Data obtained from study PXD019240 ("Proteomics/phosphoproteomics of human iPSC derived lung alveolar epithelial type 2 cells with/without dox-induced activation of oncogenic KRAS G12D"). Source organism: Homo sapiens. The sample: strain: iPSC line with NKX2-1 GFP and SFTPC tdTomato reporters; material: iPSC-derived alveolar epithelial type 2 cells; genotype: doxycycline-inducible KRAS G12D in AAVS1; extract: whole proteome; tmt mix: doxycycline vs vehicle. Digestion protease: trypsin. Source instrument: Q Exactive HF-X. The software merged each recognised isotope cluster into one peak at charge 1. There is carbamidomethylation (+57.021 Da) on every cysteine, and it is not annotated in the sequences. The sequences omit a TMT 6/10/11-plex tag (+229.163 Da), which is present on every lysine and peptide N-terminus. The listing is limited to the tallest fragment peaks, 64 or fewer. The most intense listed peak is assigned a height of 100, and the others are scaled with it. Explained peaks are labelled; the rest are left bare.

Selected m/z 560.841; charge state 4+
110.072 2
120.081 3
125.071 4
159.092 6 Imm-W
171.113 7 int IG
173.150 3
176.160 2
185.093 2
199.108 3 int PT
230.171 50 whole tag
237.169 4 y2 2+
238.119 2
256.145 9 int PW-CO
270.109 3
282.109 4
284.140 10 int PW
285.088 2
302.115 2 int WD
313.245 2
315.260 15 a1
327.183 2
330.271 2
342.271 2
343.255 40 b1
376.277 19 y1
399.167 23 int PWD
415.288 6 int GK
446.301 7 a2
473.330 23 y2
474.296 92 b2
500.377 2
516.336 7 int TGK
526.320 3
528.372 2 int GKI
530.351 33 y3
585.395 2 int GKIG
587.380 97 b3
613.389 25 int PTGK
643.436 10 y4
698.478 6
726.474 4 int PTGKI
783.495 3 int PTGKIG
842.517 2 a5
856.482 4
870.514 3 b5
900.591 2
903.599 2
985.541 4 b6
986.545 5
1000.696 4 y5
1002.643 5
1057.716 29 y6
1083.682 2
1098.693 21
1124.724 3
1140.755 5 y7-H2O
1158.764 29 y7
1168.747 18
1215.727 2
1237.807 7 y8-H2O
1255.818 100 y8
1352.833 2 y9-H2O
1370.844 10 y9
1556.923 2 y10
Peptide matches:
1. IMLPWDPTGKIGPK - 99%
Molecular formula: C97[13C]12H177N20[15N]3O24S
Calculated mass: 2239.3371 Da
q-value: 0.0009
Protein match: Small ribosomal subunit protein uS3 (RPS3, P23396)
Organism: Homo sapiens
Neutral mass: 2239.335 Da